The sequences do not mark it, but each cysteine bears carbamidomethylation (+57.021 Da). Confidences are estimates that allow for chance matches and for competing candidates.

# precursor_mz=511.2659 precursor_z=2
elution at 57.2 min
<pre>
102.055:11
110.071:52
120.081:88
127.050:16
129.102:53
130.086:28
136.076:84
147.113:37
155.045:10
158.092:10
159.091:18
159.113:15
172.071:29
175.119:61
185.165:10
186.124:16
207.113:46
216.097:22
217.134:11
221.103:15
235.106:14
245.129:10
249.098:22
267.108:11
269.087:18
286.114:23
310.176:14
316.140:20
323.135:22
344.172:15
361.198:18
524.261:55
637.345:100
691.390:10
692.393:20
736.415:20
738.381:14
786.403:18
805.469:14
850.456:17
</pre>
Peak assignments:
Imm-Y 136.08
b(2)-NH3+ 155.05
y(1)-NH3+ 158.09
Imm-W 159.09
b(2)+ 172.07
y(1)+ 175.12
b(3)-NH3+ 269.09
b(3)+ 286.11
y(2)-NH3+ 344.17
y(2)+ 361.20
y(3)+ 524.26
y(4)+ 637.35
y(5)+ 736.42
y(6)+ 850.46
Peptide matches:
1) GNNVLYWR 99%
Mods: none
Theoretical neutral mass: 1020.5141 Da
Precursor mass error: +3.1 ppm
Matched intensity: 44%
Observed mass: 1020.517 Da
Order taken from the database: G1-N2

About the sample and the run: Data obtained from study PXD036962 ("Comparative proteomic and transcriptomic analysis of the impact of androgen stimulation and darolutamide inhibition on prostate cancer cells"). Sampled organism(s): Homo sapiens. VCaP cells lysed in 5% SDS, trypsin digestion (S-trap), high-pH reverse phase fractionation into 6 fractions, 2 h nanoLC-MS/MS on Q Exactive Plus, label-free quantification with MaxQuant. Recorded for this sample: strain: VCaP; material: prostate cancer cell line. The proteins were cleaved with trypsin. The mass spectrometer used was Q Exactive Plus, with HCD as the fragmentation method.